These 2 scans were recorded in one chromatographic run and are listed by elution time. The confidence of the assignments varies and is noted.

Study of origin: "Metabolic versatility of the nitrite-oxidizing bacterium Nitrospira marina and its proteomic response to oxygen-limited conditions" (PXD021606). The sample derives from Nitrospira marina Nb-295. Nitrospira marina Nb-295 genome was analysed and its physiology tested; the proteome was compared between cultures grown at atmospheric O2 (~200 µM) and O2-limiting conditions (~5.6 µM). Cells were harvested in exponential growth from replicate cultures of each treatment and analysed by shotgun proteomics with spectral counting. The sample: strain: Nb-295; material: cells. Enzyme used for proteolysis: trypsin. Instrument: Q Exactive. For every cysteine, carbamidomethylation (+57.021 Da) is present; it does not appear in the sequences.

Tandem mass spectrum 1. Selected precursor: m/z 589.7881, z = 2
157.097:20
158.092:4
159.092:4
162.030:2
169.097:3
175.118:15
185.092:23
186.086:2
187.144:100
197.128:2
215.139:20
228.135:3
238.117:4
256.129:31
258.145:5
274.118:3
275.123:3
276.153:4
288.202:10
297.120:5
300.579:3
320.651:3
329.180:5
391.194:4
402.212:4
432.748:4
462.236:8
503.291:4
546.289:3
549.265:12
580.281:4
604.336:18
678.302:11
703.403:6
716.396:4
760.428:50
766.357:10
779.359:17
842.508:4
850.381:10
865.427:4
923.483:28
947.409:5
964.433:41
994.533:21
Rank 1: no peptide assigned
Precursor neutral mass: 1177.562 Da

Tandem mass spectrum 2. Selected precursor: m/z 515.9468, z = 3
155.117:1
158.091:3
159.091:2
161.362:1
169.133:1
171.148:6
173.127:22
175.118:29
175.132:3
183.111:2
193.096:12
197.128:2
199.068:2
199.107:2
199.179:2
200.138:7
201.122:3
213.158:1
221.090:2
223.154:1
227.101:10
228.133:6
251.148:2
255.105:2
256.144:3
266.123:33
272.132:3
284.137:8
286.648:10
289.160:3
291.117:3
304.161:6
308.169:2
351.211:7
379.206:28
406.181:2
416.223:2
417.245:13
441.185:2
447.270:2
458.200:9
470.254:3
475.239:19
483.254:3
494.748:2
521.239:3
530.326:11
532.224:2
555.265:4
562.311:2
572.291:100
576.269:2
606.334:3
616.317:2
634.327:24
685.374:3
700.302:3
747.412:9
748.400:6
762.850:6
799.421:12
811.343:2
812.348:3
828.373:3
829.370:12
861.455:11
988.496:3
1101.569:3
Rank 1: no reliable match
Precursor neutral mass: 1544.819 Da